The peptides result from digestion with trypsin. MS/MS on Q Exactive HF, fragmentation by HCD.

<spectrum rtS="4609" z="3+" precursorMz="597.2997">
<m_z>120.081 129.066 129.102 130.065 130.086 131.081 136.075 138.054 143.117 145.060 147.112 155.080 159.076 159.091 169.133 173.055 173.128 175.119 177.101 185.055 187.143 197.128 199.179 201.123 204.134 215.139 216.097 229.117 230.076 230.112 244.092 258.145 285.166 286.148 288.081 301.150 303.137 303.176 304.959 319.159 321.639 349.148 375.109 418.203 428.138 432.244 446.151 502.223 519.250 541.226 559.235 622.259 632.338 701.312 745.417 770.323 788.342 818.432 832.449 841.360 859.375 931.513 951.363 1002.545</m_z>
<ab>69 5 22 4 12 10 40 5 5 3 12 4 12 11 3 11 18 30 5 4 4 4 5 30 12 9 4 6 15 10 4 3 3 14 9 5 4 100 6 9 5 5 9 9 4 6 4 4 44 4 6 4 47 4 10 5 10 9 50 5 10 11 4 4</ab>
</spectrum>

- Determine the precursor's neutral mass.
  1788.877 Da, i.e. (m/z − 1.00728) × 3.

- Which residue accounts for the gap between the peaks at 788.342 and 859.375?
  The match is alanine (A): gap 71.033, residue mass 71.037.

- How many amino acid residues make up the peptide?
  17 residues long.

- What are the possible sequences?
  ASN[+0.9840]GDITQAVSLLTDQR (probable, 95%)

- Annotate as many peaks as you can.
  131.081 = a(2)+, 145.060 = internal N[+0.9840]G-CO, 159.076 = b(2)+, 173.055 = internal N[+0.9840]G, 173.128 = internal SL-CO, 175.119 = y(1)+, 187.143 = internal IT-CO, 197.128 = internal IT-H2O, 201.123 = internal SL, 215.139 = internal IT, 216.097 = internal DQ-CO, 229.117 = internal DI, 230.112 = internal TQ, 244.092 = internal DQ, 258.145 = internal AVS, 285.166 = y(2)-H2O+, 286.148 = y(2)-NH3+, 288.081 = internal N[+0.9840]GD, 301.150 = internal TQA, 303.176 = y(2)+, 418.203 = y(3)+, 428.138 = b(5)-H2O+, 446.151 = b(5)+, 502.223 = y(4)-NH3+, 519.250 = y(4)+, 541.226 = b(6)-H2O+, 559.235 = b(6)+, 632.338 = y(5)+, 745.417 = y(6)+, 770.323 = b(8)-H2O+, 788.342 = b(8)+, 832.449 = y(7)+, 841.360 = b(9)-H2O+, 859.375 = b(9)+, 931.513 = y(8)+, 1002.545 = y(9)+

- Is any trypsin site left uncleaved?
  None were missed.

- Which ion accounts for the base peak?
  m/z 303.176 is y(2)+: the last 2 residues (QR), charge 1+.